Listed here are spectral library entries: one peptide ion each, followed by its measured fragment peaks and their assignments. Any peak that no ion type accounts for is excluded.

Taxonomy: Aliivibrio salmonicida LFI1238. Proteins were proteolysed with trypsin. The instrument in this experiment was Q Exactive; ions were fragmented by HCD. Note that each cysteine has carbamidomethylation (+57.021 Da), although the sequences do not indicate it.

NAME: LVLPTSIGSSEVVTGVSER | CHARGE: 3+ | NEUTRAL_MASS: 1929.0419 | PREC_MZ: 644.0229
#m/e,Int.,ion
648.33,1000,y6+
547.28,814,y5+
747.40,586,y7+
213.16,579,b2+
185.16,431,a2+
175.12,262,y1+
391.19,204,y3+
846.47,178,y8+
490.26,170,y4+
268.13,137,int PTS-H2O
201.12,129,int SI
217.08,114,int SE
1206.60,113,y12+
326.24,98,b3+
173.13,93,int SI-CO
199.07,82,int SE-H2O
286.14,80,int PTS
374.17,78,y3-NH3+
171.11,78,int IG
199.11,74,int PT
1084.59,63,b11+
611.38,63,b6+
399.22,56,int LPTS
975.51,54,y9+
1066.58,53,b11-H2O+
724.46,49,b7+
258.14,47,int SIG
1062.54,47,y10+
304.16,46,y2+
630.32,42,y6-H2O+
189.09,42,int TS
158.09,41,y1-NH3+
181.10,41,int PT-H2O
159.08,38,int TG
240.13,37,int SIG-H2O
729.39,35,y7-H2O+
324.67,35,y6++
593.37,34,b6-H2O+
Chance of being right: 99%

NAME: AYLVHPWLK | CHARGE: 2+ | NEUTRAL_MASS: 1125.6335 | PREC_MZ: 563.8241
#m/e,Int.,ion
86.10,1000,imm L/I
136.08,574,imm Y
207.11,403,a2+
129.10,347,y1-H2O+
84.08,303,imm K-NH3
235.11,281,b2+
147.11,235,y1+
110.07,226,imm H
130.09,170,y1-NH3+
543.33,131,y4+
284.14,84,int PW
348.19,67,b3+
159.09,48,imm W
260.20,47,y2+
235.12,43,int HP
446.28,41,y3+
249.16,38,int YL-CO
397.22,36,int PWL
350.22,33,int LVH
779.46,30,y6+
277.15,30,int YL
892.54,29,y7+
340.70,29,y5++
242.19,27,y2-H2O+
Chance of being right: 99%

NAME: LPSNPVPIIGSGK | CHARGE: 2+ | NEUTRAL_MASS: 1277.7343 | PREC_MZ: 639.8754
#m/e,Int.,ion
671.41,1000,y7+
867.53,627,y9+
183.15,540,a2+
299.13,496,int PSN
211.14,458,b2+
129.10,381,y1-H2O+
281.12,325,int PSN-H2O
348.19,318,y4+
461.27,267,y5+
185.09,250,int PS
412.22,248,b4+
583.33,213,y12++
169.13,203,int PV-CO
204.13,183,y2+
147.11,172,y1+
394.21,160,b4-H2O+
1068.60,157,y11+
197.13,148,int PV
157.10,140,int PS-CO
167.08,116,int PS-H2O
291.17,116,y3+
298.18,113,b3+
202.08,107,int SN
212.10,105,int NP
130.09,102,y1-NH3+
981.57,99,y10+
280.17,97,b3-H2O+
770.48,96,y8+
324.23,82,int PII
384.22,82,a4+
186.12,82,y2-H2O+
395.19,74,b4-NH3+
495.26,73,int PSNPV
396.19,71,int PSNP
608.34,61,b6+
653.40,61,y7-H2O+
336.21,61,y7++
311.17,61,int NPV
520.35,53,int PVPII
407.26,43,int PVPI
Chance of being right: 99%

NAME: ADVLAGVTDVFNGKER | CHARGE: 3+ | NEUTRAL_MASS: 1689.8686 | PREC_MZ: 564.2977
#m/e,Int.,ion
120.08,1000,imm F
750.39,888,y6+
286.14,698,b3+
1065.53,647,y9+
533.27,472,y9++
129.10,441,int GV-CO
849.46,428,y7+
964.48,425,y8+
175.12,382,y1+
646.83,366,y12++
611.31,355,y11++
187.07,313,b2+
603.32,312,y5+
185.16,247,int VL-CO
157.10,245,int GV
258.14,229,a3+
242.15,225,int LAG
489.28,204,y4+
185.13,197,int LA
213.16,184,int VL
187.11,178,int DV-CO
228.13,176,int AGV
159.08,159,a2+
425.23,152,y7++
217.08,138,int TD
157.13,134,int LA-CO
201.12,133,int VT
703.38,132,y13++
183.11,130,int VT-H2O
329.18,127,int AGVT
373.17,116,int GVTD
582.80,111,y10++
733.36,106,y6-NH3+
316.15,90,int VTD
215.10,90,int DV
1221.63,88,y11+
Chance of being right: 99%

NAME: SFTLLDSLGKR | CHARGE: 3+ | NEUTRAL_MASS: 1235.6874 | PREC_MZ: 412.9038
#m/e,Int.,ion
86.10,1000,imm L/I
207.11,933,a2+
187.14,626,int TL-CO
120.08,534,imm F
199.18,243,int LL-CO
215.14,239,int TL
675.38,219,y6+
788.46,212,y7+
175.12,195,y1+
560.35,174,y5+
360.24,137,y3+
394.73,103,y7++
235.11,97,b2+
227.18,73,int LL
451.28,48,y8++
280.68,46,y5++
501.80,43,y9++
186.12,38,int GK
229.12,37,int LD
197.13,36,int TL-H2O
473.32,34,y4+
338.19,33,y6++
112.09,22,imm R-NH3
158.09,22,y1-NH3+
88.04,20,imm D
385.73,18,y7-H2O++
Chance of being right: 99%